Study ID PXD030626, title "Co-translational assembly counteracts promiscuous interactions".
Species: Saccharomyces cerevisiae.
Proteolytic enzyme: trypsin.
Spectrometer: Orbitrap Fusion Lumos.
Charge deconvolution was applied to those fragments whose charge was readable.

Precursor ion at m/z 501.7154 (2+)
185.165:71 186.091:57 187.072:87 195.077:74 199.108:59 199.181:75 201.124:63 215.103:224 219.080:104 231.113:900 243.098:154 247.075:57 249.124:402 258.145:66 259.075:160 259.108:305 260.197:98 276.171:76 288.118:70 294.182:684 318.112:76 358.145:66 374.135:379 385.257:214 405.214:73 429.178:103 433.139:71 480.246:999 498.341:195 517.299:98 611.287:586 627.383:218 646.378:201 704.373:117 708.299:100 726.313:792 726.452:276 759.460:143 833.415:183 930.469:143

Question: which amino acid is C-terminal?
Lysine [K].

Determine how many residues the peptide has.
It has 8 residues.

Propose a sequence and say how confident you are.
EFDMGEFK 0.99

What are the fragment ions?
{"187.072": "int(GE)", "219.080": "int(DM-CO)", "247.075": "int(DM)", "249.124": "a2", "259.108": "b2-H2O", "276.171": "y2-H2O", "294.182": "y2", "318.112": "int(MGE)", "374.135": "b3-H2O", "405.214": "y3-H2O", "433.139": "int(DMGE)", "480.246": "y4", "611.287": "y5", "708.299": "y6-H2O", "726.313": "y6"}

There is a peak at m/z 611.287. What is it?
The ion y5 gives the peak at m/z 611.287; it corresponds to the last 5 residues (MGEFK), charge 1+.

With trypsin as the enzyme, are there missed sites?
No missed sites.

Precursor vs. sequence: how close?
Taking 501.7155 as the calculated m/z, the error equals -0.2 ppm.